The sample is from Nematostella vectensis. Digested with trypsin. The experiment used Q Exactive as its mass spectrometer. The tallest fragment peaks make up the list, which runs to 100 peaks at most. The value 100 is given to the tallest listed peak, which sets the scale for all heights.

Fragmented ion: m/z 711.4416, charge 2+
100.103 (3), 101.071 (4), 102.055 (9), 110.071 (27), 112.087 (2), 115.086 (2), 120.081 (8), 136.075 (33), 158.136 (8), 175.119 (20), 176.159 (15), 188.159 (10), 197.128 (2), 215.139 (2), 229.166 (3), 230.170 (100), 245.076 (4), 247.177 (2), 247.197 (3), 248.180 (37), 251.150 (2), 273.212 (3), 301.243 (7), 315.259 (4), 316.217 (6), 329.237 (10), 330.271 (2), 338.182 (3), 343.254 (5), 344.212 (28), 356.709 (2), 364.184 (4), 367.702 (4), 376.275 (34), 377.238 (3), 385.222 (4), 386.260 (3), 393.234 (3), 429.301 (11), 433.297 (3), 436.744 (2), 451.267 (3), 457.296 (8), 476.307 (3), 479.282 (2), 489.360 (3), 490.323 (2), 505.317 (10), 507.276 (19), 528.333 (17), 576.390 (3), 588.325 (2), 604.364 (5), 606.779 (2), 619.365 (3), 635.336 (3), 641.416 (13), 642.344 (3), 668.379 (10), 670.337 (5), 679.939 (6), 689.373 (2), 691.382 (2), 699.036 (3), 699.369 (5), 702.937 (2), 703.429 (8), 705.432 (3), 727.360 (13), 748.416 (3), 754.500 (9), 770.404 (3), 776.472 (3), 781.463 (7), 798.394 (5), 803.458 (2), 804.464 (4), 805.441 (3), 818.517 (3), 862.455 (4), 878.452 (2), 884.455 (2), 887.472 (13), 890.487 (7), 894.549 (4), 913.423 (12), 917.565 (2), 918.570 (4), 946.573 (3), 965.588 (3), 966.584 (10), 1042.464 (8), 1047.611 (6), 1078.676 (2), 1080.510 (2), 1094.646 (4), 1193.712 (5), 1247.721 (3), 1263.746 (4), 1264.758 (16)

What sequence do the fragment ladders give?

A precursor at m/z 711.4416 with charge 2+ means a neutral mass of 1420.869 Da.

Take water plus a proton (19.018) as the start and read the y series from the C-terminus:
y1 376.275: +357.257 = K(+229.16)
y2 505.317: +129.042 = E
y3 668.379: +163.062 = Y
y4 781.463: +113.084 = L/I
y5 894.549: +113.086 = L/I
y6 965.588: +71.039 = A
y7 1078.676: +113.088 = L/I
Whole peptide (MH+) minus the last y ion: 343.20 = N with the terminal +229.16

b series, read from the N-terminus, beginning at a proton (1.007):
b1 344.212: +343.205 = N with the terminal +229.16
b2 457.296: +113.084 = L/I
b3 528.333: +71.037 = A
b4 641.416: +113.083 = L/I
b5 754.500: +113.084 = L/I
b6 917.565: +163.065 = Y
What is left from the last b ion to MH+ less water: 486.30 = a gap, perhaps E + K(+229.16)

For the matched peptide, [TMT6plex]-NIALLYEK[TMT6plex], the calculated mass is 1420.870 Da. The masses do not tell L from I, so that choice is not read from the ladders.

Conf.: very strong
Peak labels:
102.055 Imm-E
136.075 Imm-Y
230.170 whole tag
316.217 a1
344.212 b1
376.275 y1
429.301 a2
457.296 b2
505.317 y2
528.333 b3
641.416 b4
668.379 y3
754.500 b5
781.463 y4
894.549 y5
917.565 b6
965.588 y6
1078.676 y7